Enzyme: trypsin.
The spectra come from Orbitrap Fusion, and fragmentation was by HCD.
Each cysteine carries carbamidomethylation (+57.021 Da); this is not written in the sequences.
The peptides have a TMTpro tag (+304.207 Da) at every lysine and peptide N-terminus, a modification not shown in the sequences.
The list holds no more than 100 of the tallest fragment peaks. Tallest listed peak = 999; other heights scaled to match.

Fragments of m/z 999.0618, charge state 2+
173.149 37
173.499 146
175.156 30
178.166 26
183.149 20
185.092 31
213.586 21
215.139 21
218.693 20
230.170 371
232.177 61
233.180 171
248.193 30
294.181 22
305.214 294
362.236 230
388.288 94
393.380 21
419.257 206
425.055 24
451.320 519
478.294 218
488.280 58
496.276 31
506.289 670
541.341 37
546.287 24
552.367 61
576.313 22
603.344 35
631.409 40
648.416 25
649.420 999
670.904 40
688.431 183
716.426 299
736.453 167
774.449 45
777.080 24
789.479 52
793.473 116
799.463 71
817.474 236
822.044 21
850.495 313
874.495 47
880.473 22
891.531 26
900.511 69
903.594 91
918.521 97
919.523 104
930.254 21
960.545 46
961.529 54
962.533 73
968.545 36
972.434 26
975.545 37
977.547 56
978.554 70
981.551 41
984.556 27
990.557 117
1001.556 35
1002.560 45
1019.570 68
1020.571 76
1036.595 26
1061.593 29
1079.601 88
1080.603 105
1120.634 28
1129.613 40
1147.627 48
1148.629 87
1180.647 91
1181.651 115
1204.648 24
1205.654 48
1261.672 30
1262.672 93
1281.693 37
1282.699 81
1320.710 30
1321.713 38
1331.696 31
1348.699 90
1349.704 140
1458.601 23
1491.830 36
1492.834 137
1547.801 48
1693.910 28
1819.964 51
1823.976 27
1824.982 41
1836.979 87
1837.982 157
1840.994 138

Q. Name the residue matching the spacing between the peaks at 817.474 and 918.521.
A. The separation is 101.047, consistent with threonine (T) at residue mass 101.048.

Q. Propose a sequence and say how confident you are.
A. GGSPLTTTQGGSPTK, 99%

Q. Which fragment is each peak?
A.
SP internal	185.092
LT internal	215.139
cleaved tag	305.214
b1	362.236
b2	419.257
y1	451.320
a3	478.294
b3-H2O	488.280
b3	506.289
y2	552.367
b4	603.344
y3-H2O	631.409
y3	649.420
a5	688.431
b5	716.426
y4	736.453
a6	789.479
y5	793.473
b6-H2O	799.463
b6	817.474
y6	850.495
b7-H2O	900.511
b7	918.521
b7 iso1	919.523
y7-H2O	960.545
y7-NH3	961.529
y7	978.554
precursor-NH3++	990.557
b8-H2O	1001.556
b8	1019.570
b8 iso1	1020.571
y8-H2O	1061.593
y8	1079.601
y8 iso1	1080.603
b9-H2O	1129.613
b9	1147.627
y9	1180.647
y9 iso1	1181.651
b10	1204.648
b11	1261.672
y10	1281.693
a12	1320.710
a12 iso1	1321.713
b12	1348.699
b12 iso1	1349.704
y12	1491.830

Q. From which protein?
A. Catenin delta 2 (Ctnnd2, F1M787), residues 262 to 276.